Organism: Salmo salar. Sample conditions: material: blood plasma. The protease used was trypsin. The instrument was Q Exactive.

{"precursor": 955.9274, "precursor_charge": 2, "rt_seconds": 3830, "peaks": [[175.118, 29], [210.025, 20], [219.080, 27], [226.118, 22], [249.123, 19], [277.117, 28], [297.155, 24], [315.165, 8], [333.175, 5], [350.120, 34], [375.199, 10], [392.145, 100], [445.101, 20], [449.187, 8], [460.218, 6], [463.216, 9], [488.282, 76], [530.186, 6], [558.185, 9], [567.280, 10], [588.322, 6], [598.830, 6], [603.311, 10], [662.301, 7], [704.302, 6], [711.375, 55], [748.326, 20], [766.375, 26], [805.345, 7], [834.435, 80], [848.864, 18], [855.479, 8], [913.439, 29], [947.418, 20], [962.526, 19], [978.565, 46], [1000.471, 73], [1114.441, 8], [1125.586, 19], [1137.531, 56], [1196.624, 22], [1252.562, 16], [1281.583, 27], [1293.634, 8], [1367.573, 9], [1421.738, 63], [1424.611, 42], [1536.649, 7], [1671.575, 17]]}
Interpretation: LTSNAGN(+0.98)DHSFYDLAER (0.98)
Mods: deamidation on N7
Calculated mass: 1909.8442 Da
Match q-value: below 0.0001
Protein: Fibrinogen alpha chain (LOC106578169, A0A1S3N9Y0)
Position in protein: 114-130
Taxon: Salmo salar
Order not fixed by the main ion series: L1-T2, A15-E16
Peaks accounted for:
488.28  y4
1000.47  y8
1137.53  y9
1424.61  y12
175.12  y1
913.44  y7
766.38  y6
748.33  y13^2+
947.42  precursor-NH3^2+
848.86  y15^2+
1252.56  y10
375.20  y3
603.31  y5
463.22  internal-YDLA
1367.57  y11
1536.65  b14
805.35  y14^2+
704.30  y12-NH3^2+